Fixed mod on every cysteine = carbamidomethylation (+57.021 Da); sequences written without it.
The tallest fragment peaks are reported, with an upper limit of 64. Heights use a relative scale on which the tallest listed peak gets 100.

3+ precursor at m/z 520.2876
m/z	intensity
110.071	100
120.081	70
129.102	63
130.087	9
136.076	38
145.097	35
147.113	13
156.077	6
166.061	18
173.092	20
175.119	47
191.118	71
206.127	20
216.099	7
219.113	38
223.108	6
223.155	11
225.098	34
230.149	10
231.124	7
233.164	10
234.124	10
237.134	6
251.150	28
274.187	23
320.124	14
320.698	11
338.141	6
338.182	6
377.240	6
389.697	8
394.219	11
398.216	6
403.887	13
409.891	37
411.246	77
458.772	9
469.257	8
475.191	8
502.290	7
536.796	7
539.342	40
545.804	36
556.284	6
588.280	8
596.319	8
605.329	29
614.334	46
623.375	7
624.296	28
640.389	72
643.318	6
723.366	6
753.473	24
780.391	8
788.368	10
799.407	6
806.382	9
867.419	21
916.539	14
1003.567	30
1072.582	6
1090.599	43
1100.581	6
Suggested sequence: AFIHSSYLTKHVR
Reliability: secure
Mods: none | Elemental formula: C72H111N21O18 | Mass error: -0.4 ppm | Share of listed intensity explained: 76% | Backbone bonds with an ion: 11 of 12
Marked peaks: 175.119 = y1; 274.187 = y2; 411.246 = y3; 206.127 = y3(2+); 539.342 = y4; 640.389 = y5; 320.698 = y5(2+); 753.473 = y6; 377.240 = y6(2+); 916.539 = y7; 458.772 = y7(2+); 1003.567 = y8; 502.290 = y8(2+); 1090.599 = y9; 545.804 = y9(2+); 614.334 = y10(2+); 409.891 = y10(3+); 219.113 = b2; 469.257 = b4; 556.284 = b5; 643.318 = b6; 806.382 = b7; 394.219 = y3-NH3; 1072.582 = y9-H2O; 536.796 = y9-H2O(2+); 605.329 = y10-H2O(2+); 788.368 = b7-H2O; 191.118 = a2; 223.155 = int. IH-CO; 225.098 = int. HS; 230.149 = int. TK; 237.134 = int. HV; 251.150 = int. IH; 338.182 = int. IHS; 398.216 = int. FIH; 475.191 = int. HSSY; 110.071 = Imm-H; 120.081 = Imm-F; 136.076 = Imm-Y

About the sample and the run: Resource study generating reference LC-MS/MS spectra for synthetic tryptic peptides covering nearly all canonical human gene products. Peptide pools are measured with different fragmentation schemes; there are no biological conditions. Sample conditions: run type: standard. Peptide fragmentation: HCD. Origin: chemical peptide synthesis.